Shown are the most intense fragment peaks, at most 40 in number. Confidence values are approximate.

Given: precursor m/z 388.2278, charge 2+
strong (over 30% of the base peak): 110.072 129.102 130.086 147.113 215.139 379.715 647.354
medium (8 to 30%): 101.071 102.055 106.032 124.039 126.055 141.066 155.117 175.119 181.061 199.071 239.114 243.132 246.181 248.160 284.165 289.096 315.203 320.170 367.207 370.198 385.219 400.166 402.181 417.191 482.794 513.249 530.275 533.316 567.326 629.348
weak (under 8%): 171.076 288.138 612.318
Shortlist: {"GC[Propionamide]KGLVK": "45%"}
Measured neutral mass: 774.441 Da
What each peak is: y1-18 at 129.102; y1-17 at 130.086; y1 at 147.113; y2 at 246.181; p-17^2 at 379.715; b4-17 at 400.166; b4 at 417.191; b5-17 at 513.249; b5 at 530.275; b6-17 at 612.318; b6 at 629.348

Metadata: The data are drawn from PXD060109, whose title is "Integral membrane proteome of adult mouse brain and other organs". The sample was prepared from Mus musculus. Conditions of this sample: genotype: wild type; material: intestine; extract: integral membrane fraction (carbonate-extracted); time: adult. The proteins had been digested by trypsin.